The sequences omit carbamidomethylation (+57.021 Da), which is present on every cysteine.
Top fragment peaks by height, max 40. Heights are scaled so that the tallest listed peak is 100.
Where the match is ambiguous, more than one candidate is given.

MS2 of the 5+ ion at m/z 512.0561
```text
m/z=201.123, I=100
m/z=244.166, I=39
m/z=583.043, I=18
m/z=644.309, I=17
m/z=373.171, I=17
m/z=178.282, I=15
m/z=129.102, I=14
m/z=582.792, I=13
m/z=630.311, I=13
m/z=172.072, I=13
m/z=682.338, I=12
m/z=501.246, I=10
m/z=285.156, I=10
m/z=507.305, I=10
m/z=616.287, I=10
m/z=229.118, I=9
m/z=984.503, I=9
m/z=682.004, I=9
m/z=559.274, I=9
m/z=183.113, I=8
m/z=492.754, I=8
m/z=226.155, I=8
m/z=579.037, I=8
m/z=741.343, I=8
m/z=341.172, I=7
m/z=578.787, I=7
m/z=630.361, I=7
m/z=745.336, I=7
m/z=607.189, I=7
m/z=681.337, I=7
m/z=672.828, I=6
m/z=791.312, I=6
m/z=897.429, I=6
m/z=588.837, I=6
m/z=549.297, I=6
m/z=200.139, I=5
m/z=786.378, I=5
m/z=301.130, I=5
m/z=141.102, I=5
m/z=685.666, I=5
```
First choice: DLGNIIHNLCGHDLPEKAEGEPK (prob. 90%)
Chemical formula: C109H174N32O37S | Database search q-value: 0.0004 | From protein: Phosphoinositide 3-kinase regulatory subunit 4 (PIK3R4, Q99570) | Measured neutral mass: 2555.244 Da | Stretches of unproven order: D1-L2, G3-I5, N8-H12, P15-K17, E19-E21, P22-K23
Interpreted peaks:
```text
m/z=201.123, I=100 (a2)
m/z=244.166, I=39 (y2)
m/z=583.043, I=18 (unknown)
m/z=644.309, I=17 (y17+++)
m/z=373.171, I=17 (unknown)
m/z=178.282, I=15 (unknown)
m/z=129.102, I=14 (y1-H2O)
m/z=582.792, I=13 (unknown)
m/z=630.311, I=13 (y6)
m/z=172.072, I=13 (int. GN)
m/z=682.338, I=12 (y18+++ isotope)
m/z=501.246, I=10 (unknown)
m/z=285.156, I=10 (int. LGN)
m/z=507.305, I=10 (unknown)
m/z=616.287, I=10 (unknown)
m/z=229.118, I=9 (b2)
m/z=984.503, I=9 (y9)
m/z=682.004, I=9 (y18+++)
m/z=559.274, I=9 (y5)
m/z=183.113, I=8 (unknown)
m/z=492.754, I=8 (y9++)
m/z=226.155, I=8 (y2-H2O)
m/z=579.037, I=8 (unknown)
m/z=741.343, I=8 (unknown)
m/z=341.172, I=7 (unknown)
m/z=578.787, I=7 (unknown)
m/z=630.361, I=7 (unknown)
m/z=745.336, I=7 (unknown)
m/z=607.189, I=7 (unknown)
m/z=681.337, I=7 (unknown)
m/z=672.828, I=6 (b12++)
m/z=791.312, I=6 (unknown)
m/z=897.429, I=6 (y16++)
m/z=588.837, I=6 (unknown)
m/z=549.297, I=6 (y10++)
m/z=200.139, I=5 (int. KA)
m/z=786.378, I=5 (unknown)
m/z=301.130, I=5 (unknown)
m/z=141.102, I=5 (unknown)
m/z=685.666, I=5 (unknown)
```

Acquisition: Species of origin: Homo sapiens. The sample: material: SDS-PAGE gel band of crosslinked product (~126 kDa); treatment: crosslinking with Rab5a(Q79L)-GTP carrying BrCO6K at position 84; crosslinking partner: VPS34 complex II. Peptides were produced with trypsin as the protease. For these measurements the instrument was Orbitrap Fusion Lumos.